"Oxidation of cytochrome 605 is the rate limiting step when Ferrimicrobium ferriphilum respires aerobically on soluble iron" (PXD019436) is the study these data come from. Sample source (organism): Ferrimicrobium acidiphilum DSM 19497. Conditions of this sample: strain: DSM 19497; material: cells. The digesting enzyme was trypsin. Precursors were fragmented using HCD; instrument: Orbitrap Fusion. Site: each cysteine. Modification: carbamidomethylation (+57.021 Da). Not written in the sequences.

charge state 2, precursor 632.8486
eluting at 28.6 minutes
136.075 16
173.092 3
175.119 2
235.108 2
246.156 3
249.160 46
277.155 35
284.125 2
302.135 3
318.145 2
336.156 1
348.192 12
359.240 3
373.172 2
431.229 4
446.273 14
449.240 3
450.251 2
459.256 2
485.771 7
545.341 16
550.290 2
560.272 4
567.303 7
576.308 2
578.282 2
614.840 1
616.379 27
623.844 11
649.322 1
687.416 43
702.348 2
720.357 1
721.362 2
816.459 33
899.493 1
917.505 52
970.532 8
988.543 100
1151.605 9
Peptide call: LYATEAAVSIAR (almost certain, 99%)
Modified residues: none
Calculated monoisotopic mass: 1263.6823 Da
Precursor error: +0.3 ppm
Bonds covered: 11 of 11
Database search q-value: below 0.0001
Organism: Ferrimicrobium acidiphilum
Fragment ions: 175.12 [y1 +R] | 246.16 [y2 +A] | 359.24 [y3 +I] | 446.27 [y4 +S] | 545.34 [y5 +V] | 616.38 [y6 +A] | 687.42 [y7 +A] | 816.46 [y8 +E] | 917.51 [y9 +T] | 459.26 [y9^2] | 988.54 [y10 +A] | 1151.61 [y11 +Y] | 576.31 [y11^2] | 277.16 [b2 +LY] | 348.19 [b3 +A] | 449.24 [b4 +T] | 578.28 [b5 +E] | 649.32 [b6 +A] | 720.36 [b7 +A] | 899.49 [y9-H2O] | 450.25 [y9-H2O^2] | 970.53 [y10-H2O] | 485.77 [y10-H2O^2] | 567.30 [y11-H2O^2] | 431.23 [b4-H2O] | 560.27 [b5-H2O] | 702.35 [b7-H2O] | 249.16 [a2] | 550.29 [a5] | 623.84 [parent-H2O^2] | 173.09 [int. AT] | 235.11 [int. YA] | 284.13 [int. ATE-H2O] | 302.14 [int. ATE] | 318.15 [int. YAT-H2O] | 336.16 [int. YAT] | 373.17 [int. ATEA] | 136.08 [Imm-Y]